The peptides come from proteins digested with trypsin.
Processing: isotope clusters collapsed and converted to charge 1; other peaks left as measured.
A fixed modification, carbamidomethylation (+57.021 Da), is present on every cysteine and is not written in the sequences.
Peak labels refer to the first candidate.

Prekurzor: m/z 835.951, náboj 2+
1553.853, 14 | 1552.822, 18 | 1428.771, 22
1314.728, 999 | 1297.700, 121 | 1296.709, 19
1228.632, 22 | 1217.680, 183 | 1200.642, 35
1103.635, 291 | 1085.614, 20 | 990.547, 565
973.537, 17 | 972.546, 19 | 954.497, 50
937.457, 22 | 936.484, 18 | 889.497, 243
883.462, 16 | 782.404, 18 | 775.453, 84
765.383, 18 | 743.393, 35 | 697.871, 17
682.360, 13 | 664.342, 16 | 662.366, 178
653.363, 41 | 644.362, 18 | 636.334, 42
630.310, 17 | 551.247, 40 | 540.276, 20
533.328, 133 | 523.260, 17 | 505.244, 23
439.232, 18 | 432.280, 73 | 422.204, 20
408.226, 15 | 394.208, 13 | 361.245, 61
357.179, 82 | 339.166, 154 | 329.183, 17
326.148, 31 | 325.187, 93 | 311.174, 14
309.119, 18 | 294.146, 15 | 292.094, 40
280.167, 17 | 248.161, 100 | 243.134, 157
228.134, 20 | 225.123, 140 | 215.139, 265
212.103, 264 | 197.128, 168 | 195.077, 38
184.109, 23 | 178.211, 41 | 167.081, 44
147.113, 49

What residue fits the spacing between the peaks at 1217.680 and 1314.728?
The difference is 97.048, which corresponds to proline (P), residue mass 97.053.

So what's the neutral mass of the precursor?
From (m/z − 1.00728) × 2 we get 1669.887 Da.

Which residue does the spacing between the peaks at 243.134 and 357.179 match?
Observed difference: 114.045. Matching residue: asparagine (N). Residue mass: 114.043.

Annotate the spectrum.
y1 (147.113), y2 (248.161), y3 (361.245), y4 (432.280), y5 (533.328), y6 (662.366), y7 (775.453), y8 (889.497), y9 (990.547), y10 (1103.635), y11 (1217.680), y12 (1314.728), y13 (1428.771), b2 (243.134), b3 (357.179), b7 (782.404), y6-H2O (644.362), y9-H2O (972.546), y9-NH3 (973.537), y10-H2O (1085.614), y11-NH3 (1200.642), y12-H2O (1296.709), y12-NH3 (1297.700), b2-H2O (225.123), b3-H2O (339.166), b5-NH3 (551.247), b6-NH3 (664.342), b7-NH3 (765.383), a2 (215.139), a3 (329.183), internal NP-CO (184.109), internal NP (212.103), internal LN (228.134), internal LNP (325.187), internal NPN (326.148), internal LNPN (439.232), internal PNLTN (540.276), internal PNLTNL (653.363)

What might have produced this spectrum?
ELNPNLTNLETALTK (99%)

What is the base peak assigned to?
Peak m/z 1314.728 -> y12: the last 12 residues (PNLTNLETALTK), charge 1+.

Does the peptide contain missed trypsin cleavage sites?
It has none.